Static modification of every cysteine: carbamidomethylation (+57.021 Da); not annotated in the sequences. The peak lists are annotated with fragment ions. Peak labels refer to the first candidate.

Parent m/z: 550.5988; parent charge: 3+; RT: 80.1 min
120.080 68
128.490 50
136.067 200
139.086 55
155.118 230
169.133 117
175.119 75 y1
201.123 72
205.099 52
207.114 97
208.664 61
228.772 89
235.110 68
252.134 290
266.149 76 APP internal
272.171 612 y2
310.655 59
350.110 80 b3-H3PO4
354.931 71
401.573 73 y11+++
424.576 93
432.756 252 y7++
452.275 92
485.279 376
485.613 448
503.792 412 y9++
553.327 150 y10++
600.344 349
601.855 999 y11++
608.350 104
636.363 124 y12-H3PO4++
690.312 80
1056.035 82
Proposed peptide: S[Phospho]LS[Phospho]PVAAPPLREPR (confidence 0.99)
Modifications: phosphorylation on S1 and phosphorylation on S3
Chemical formula: C66H114N20O25P2
Calculated mass: 1648.7739 Da
Precursor mass error: +0.4 ppm
Matched intensity: 47%
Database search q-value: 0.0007
From protein: Putative RNA-binding protein 15B (RBM15B, Q8NDT2)
Species: Homo sapiens
Observed mass: 1648.775 Da
Order not fixed by the main ion series: S1-S3, P8-E12

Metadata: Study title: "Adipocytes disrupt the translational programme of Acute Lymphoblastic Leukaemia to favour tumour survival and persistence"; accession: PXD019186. Sample species: Homo sapiens. Conditions of this sample: strain: Nalm-6; material: leukaemia cells isolated from co-culture; health: acute lymphoblastic leukaemia; medium: RPMI 1640 with 10% FBS; extract: phosphopeptides (TiO2 enrichment). Enzymatic digestion was performed using trypsin. These spectra were measured on Q Exactive.